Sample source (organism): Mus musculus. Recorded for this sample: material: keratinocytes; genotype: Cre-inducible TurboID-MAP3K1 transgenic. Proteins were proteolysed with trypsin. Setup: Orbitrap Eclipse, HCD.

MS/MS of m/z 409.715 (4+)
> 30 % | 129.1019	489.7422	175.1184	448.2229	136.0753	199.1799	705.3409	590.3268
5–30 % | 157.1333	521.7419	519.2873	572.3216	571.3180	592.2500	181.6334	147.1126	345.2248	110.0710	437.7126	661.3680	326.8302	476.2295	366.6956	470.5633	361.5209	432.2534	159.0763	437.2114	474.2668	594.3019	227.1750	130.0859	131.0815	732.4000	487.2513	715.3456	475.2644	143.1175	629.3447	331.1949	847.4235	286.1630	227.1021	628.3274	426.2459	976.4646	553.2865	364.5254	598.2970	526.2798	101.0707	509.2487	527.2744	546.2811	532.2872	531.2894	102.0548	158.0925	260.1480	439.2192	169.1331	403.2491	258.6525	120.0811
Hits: {"LLSAM[+15.9949]KEDAAASKER": "99%"}
PTMs: oxidation on M5; Molecular formula: C67H118N20O25S; Theoretical neutral mass: 1634.8298 Da; Intensity explained: 29%; Bond coverage: 10 of 14; Taxon: Mus musculus; Residues the ladder does not order: S3-M5, K13-E14
Ions assigned:
m/z 175.1184: y1
m/z 432.2534: y3
m/z 519.2873: y4
m/z 260.1480: y4^2
m/z 590.3268: y5
m/z 661.3680: y6
m/z 732.4000: y7
m/z 847.4235: y8
m/z 976.4646: y9
m/z 705.3409: y13^2
m/z 470.5633: y13^3
m/z 227.1750: b2
m/z 532.2872: b5
m/z 158.0925: y1-17
m/z 572.3216: y5-18
m/z 199.1799: a2
m/z 102.0548: E immonium